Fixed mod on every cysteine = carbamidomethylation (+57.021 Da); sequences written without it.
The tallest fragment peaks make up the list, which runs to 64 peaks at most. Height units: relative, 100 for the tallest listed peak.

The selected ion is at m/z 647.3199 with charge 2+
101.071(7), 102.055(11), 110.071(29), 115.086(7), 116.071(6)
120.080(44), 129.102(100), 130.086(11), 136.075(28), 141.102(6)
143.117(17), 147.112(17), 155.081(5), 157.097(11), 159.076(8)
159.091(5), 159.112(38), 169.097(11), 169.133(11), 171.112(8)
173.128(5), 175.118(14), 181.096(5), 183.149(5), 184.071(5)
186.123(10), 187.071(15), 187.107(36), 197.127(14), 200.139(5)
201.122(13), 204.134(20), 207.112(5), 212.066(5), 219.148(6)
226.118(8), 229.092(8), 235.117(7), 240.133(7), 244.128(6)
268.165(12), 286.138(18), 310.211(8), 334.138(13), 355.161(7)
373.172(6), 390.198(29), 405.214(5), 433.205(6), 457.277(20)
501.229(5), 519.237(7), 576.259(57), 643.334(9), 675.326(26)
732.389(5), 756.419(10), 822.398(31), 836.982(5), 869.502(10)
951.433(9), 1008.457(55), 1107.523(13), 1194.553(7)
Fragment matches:
ion	m/z
y1 +K	147.11
y2 +G	204.13
y4 +GE	390.20
y5 +E	519.24
y6 +G	576.26
y7 +V	675.33
y8 +F	822.40
y9 +E	951.43
y10 +G	1008.46
y11 +V	1107.52
y12 +S	1194.55
b2 +VS	187.11
y1-H2O	129.10
y1-NH3	130.09
y2-H2O	186.12
y4-NH3	373.17
y5-H2O	501.23
b2-H2O	169.10
b3-H2O	268.17
a2	159.11
internal-VG	157.10
internal-GE-CO	159.08
internal-GE	187.07
internal-SVG-H2O	226.12
internal-SVG	244.13
internal-VGE	286.14
internal-GEF	334.14
internal-VGEF	433.21
E immonium	102.06
F immonium	120.08
Rank 1: VSVGEFVGEGEGK (confident)
Modifications: none
Calculated mass: 1292.6248 Da
Intensity explained: 67%
Backbone bonds with an ion: 11 of 12
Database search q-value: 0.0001
Protein's organism: Homo sapiens
Measured neutral mass: 1292.625 Da

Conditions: The biological source of the sample is Homo sapiens. The study examines PRMT5, a symmetric arginine dimethyltransferase, and its interacting nuclear and mitochondrial proteins in human cells, and evaluates arginine methylation of these partners. The proteins underwent trypsin digestion. Recorded with HCD fragmentation (instrument: Orbitrap Exploris 240).